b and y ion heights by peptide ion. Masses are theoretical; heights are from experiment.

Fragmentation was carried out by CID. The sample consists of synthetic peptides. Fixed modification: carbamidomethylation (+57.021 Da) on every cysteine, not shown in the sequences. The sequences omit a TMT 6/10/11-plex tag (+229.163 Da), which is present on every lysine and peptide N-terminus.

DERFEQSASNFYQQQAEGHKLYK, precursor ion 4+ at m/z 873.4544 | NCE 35
1) [315.6741,3] b3(2+)
2) [345.1971,27] b1
3) [376.2757,23] y1
4) [389.2083,1] b4(2+)
5) [444.9395,1] y7(3+)
6) [453.7296,10] b5(2+)
7) [474.2397,5] b2
8) [505.3441,18] y4(2+)
9) [517.7589,4] b6(2+)
10) [539.3391,18] y2
11) [561.2749,7] b7(2+)
12) [573.8736,14] y5(2+)
13) [596.7935,6] b8(2+)
14) [602.3843,45] y6(2+)
15) [630.3409,5] b3
16) [640.3094,10] b9(2+)
17) [651.0316,13] y12(3+)
18) [652.4232,30] y3
19) [666.9056,16] y7(2+)
20) [697.3309,46] b10(2+)
21) [700.0544,5] y13(3+)
22) [702.4242,40] y8(2+)
23) [738.0687,4] y14(3+)
24) [766.4535,23] y9(2+)
25) [770.8651,36] b11(2+)
26) [777.4092,5] b4
27) [790.7584,6] y16(3+)
28) [819.7691,7] y17(3+)
29) [828.0455,8] b19(3+)
30) [830.4828,43] y10(2+)
31) [852.3968,66] b12(2+)
32) [862.4553,5] y18(3+)
33) [894.5121,17] y11(2+)
34) [905.4695,2] y19(3+)
35) [906.4518,10] b5
36) [916.4261,36] b13(2+)
37) [947.1315,22] b20(3+)
38) [954.4922,3] y20(3+)
39) [976.0437,26] y12(2+)
40) [980.4554,29] b14(2+)
41) [984.8262,23] b21(3+)
42) [1006.5260,15] y21(3+)
43) [1009.6810,15] y4
44) [1034.5105,5] b6
45) [1039.1807,17] b22(3+)
46) [1044.4846,32] b15(2+)
47) [1049.5779,100] y13(2+)
48) [1080.0032,18] b16(2+)
49) [1106.5994,59] y14(2+)
50) [1121.5425,10] b7
51) [1144.5245,24] b17(2+)
52) [1146.7400,6] y5
53) [1150.1154,6] y15(2+)
54) [1173.0353,6] b18(2+)
55) [1185.6339,6] y16(2+)
56) [1192.5796,6] b8
57) [1203.7614,7] y6
58) [1229.1500,4] y17(2+)
59) [1241.5647,7] b19(2+)
60) [1279.6116,2] b9
61) [1293.1793,5] y18(2+)
62) [1332.8040,5] y7
63) [1357.7006,4] y19(2+)
64) [1393.6545,5] b10
65) [1403.8411,5] y8
66) [1420.1936,1] b20(2+)
67) [1431.2347,4] y20(2+)
68) [1540.7229,3] b11
69) [1703.7863,4] b12
70) [1831.8448,1] b13
71) [1959.9034,2] b14

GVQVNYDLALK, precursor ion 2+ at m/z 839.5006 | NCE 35
1) [287.1917,10] b1
2) [376.2757,37] y1
3) [386.2601,17] b2
4) [489.3598,28] y2
5) [514.3187,39] b3
6) [560.3969,22] y3
7) [613.3871,24] b4
8) [673.4810,98] y4
9) [727.4300,23] b5
10) [788.5079,19] y5
11) [890.4933,14] b6
12) [951.5712,17] y6
13) [1005.5203,100] b7
14) [1065.6141,40] y7
15) [1118.6044,18] b8
16) [1164.6826,19] y8
17) [1189.6415,31] b9
18) [1292.7412,15] y9
19) [1302.7255,26] b10
20) [1391.8096,3] y10

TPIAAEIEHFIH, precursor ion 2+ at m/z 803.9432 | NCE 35
1) [269.1608,2] y2
2) [331.2179,5] b1
3) [398.2110,1] y6(2+)
4) [416.2292,4] y3
5) [462.7323,30] y7(2+)
6) [541.3547,2] b3
7) [553.2881,6] y4
8) [596.3322,41] b9(2+)
9) [612.3918,2] b4
10) [638.8379,1] y11(2+)
11) [669.8664,100] b10(2+)
12) [682.3307,3] y5
13) [683.4290,4] b5
14) [726.4084,71] b11(2+)
15) [812.4716,6] b6
16) [925.5556,6] b7
17) [995.4945,2] y8
18) [1054.5981,19] b8
19) [1066.5316,2] y9
20) [1191.6571,7] b9
21) [1276.6685,13] y11
22) [1338.7255,7] b10
23) [1451.8096,5] b11

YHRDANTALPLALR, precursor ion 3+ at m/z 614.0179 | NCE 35
1) [175.1190,4] y1
2) [285.1921,5] y5(2+)
3) [288.2030,2] y2
4) [341.7342,4] y6(2+)
5) [343.7004,8] b3(2+)
6) [359.2401,5] y3
7) [377.2527,5] y7(2+)
8) [393.2336,12] b1
9) [401.2139,49] b4(2+)
10) [436.7325,5] b5(2+)
11) [472.3242,7] y4
12) [493.7539,11] b6(2+)
13) [520.3166,5] y10(2+)
14) [530.2924,20] b2
15) [544.2778,11] b7(2+)
16) [569.3770,79] y5
17) [577.8300,2] y11(2+)
18) [579.7963,62] b8(2+)
19) [636.3383,84] b9(2+)
20) [655.8806,8] y12(2+)
21) [682.4610,24] y6
22) [684.8647,16] b10(2+)
23) [686.3936,5] b3
24) [724.4100,22] y13(2+)
25) [741.4067,56] b11(2+)
26) [753.4981,24] y7
27) [776.9253,100] b12(2+)
28) [801.4205,8] b4
29) [833.4673,58] b13(2+)
30) [854.5458,12] y8
31) [872.4576,6] b5
32) [968.5887,7] y9
33) [986.5005,1] b6
34) [1039.6259,16] y10
35) [1154.6528,5] y11
36) [1158.5853,2] b8
37) [1271.6694,8] b9

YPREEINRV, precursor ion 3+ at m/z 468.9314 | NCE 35
1) [323.6974,67] b3(2+)
2) [388.2303,67] y3
3) [393.2336,67] b1
4) [452.7399,100] b5(2+)
5) [501.3144,100] y4
6) [506.7803,33] y8(2+)
7) [509.2820,33] b6(2+)
8) [566.3034,67] b7(2+)
9) [630.3569,33] y5
10) [759.3995,33] y6

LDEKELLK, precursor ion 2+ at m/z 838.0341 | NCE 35
1) [343.2543,10] b1
2) [376.2757,45] y1
3) [458.2812,54] b2
4) [472.7945,3] b4(2+)
5) [489.3598,22] y2
6) [537.3158,15] b5(2+)
7) [544.8758,35] y5(2+)
8) [587.3238,16] b3
9) [593.8578,19] b6(2+)
10) [602.4438,37] y3
11) [609.3971,100] y6(2+)
12) [650.3998,21] b7(2+)
13) [666.9106,31] y7(2+)
14) [731.4865,20] y4
15) [944.5817,16] b4
16) [1073.6243,41] b5
17) [1088.7444,26] y5
18) [1186.7084,29] b6
19) [1217.7870,39] y6
20) [1299.7925,42] b7
21) [1332.8138,19] y7

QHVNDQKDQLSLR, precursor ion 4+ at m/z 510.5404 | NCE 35
1) [175.1190,3] y1
2) [248.1475,14] b2(2+)
3) [288.2030,1] y2
4) [297.6817,9] b3(2+)
5) [354.7032,12] b4(2+)
6) [358.2288,11] b1
7) [375.2350,8] y3
8) [412.2166,18] b5(2+)
9) [436.9190,13] b7(3+)
10) [444.5875,1] y9(3+)
11) [475.2613,32] b8(3+)
12) [476.2459,5] b6(2+)
13) [482.6018,2] y10(3+)
14) [488.3191,12] y4
15) [495.2877,58] b2
16) [515.6246,5] y11(3+)
17) [517.9475,5] b9(3+)
18) [544.8349,17] y7(2+)
19) [555.6422,7] b10(3+)
20) [561.3110,2] y12(3+)
21) [584.6529,3] b11(3+)
22) [594.3561,4] b3
23) [608.8642,31] y8(2+)
24) [616.3777,18] y5
25) [622.3475,3] b12(3+)
26) [654.8749,2] b7(2+)
27) [666.3777,36] y9(2+)
28) [708.3990,1] b4
29) [712.3884,2] b8(2+)
30) [723.3991,100] y10(2+)
31) [731.4046,8] y6
32) [772.9333,10] y11(2+)

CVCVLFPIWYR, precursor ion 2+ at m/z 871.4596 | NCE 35
1) [338.1823,3] y2
2) [390.2009,38] b1
3) [489.2693,19] b2
4) [524.2616,9] y3
5) [637.3456,4] y4
6) [649.2999,45] b3
7) [734.3984,70] y5
8) [748.3683,59] b4
9) [861.4524,48] b5
10) [881.4669,39] y6
11) [994.5509,49] y7
12) [1008.5208,100] b6
13) [1093.6193,24] y8
14) [1105.5736,5] b7
15) [1218.6576,28] b8
16) [1253.6499,62] y9
17) [1352.7184,40] y10
18) [1404.7369,6] b9
19) [1567.8003,8] b10

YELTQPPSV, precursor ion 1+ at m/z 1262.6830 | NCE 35
1) [393.2336,1] b1
2) [399.2238,2] y4
3) [522.2761,7] b2
4) [635.3602,8] b3
5) [736.4079,12] b4
6) [864.4664,100] b5
7) [961.5192,5] b6
8) [1145.6040,4] b8

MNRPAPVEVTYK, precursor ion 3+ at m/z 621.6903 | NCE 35
1) [316.1810,8] b3(2+)
2) [361.2107,6] b1
3) [376.2757,42] y1
4) [400.2260,12] b5(2+)
5) [448.7523,8] b6(2+)
6) [475.2536,6] b2
7) [484.2867,23] y6(2+)
8) [498.2865,19] b7(2+)
9) [539.3391,62] y2
10) [562.8078,96] b8(2+)
11) [616.8580,8] y9(2+)
12) [631.3547,8] b3
13) [640.3867,100] y3
14) [694.9086,4] y10(2+)
15) [739.4551,52] y4
16) [744.3975,15] b11(2+)
17) [799.4446,6] b5
18) [868.4977,27] y5
19) [967.5662,6] y6
20) [995.5658,4] b7
21) [1064.6189,8] y7
22) [1124.6084,10] b8
23) [1223.6768,4] b9
24) [1232.7089,8] y9
25) [1324.7245,2] b10

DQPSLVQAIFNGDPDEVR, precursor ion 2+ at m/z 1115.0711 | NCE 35
1) [345.1971,7] b1
2) [403.2299,13] y3
3) [473.2557,12] b2
4) [570.3085,2] b3
5) [615.3097,100] y5
6) [616.7990,18] y11(2+)
7) [657.3405,6] b4
8) [730.3366,1] y6
9) [770.4246,13] b5
10) [787.3581,5] y7
11) [869.4930,16] b6
12) [878.9468,2] y16(2+)
13) [901.4010,5] y8
14) [997.5516,14] b7
15) [1048.4694,13] y9
16) [1068.5887,16] b8
17) [1161.5535,6] y10
18) [1181.6727,18] b9
19) [1232.5906,7] y11
20) [1328.7412,7] b10
21) [1360.6492,7] y12
22) [1442.7841,8] b11
23) [1459.7175,8] y13
24) [1499.8055,2] b12
25) [1572.8016,2] y14
26) [1614.8325,74] b13
27) [1659.8336,2] y15
28) [1756.8865,12] y16
29) [1826.9122,6] b15
30) [1884.9451,3] y17
31) [1955.9548,3] b16

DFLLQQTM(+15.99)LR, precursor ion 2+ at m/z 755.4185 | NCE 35
1) [288.2030,5] y2
2) [345.1971,100] b1
3) [435.2384,4] y3
4) [492.2656,40] b2
5) [536.2861,15] y4
6) [583.3235,5] y9(2+)
7) [605.3496,78] b3
8) [664.3447,26] y5
9) [718.4337,76] b4
10) [792.4033,38] y6
11) [846.4922,53] b5
12) [905.4873,47] y7
13) [974.5508,38] b6
14) [1018.5714,26] y8
15) [1075.5985,21] b7
16) [1165.6398,59] y9
17) [1222.6339,12] b8
18) [1335.7180,18] b9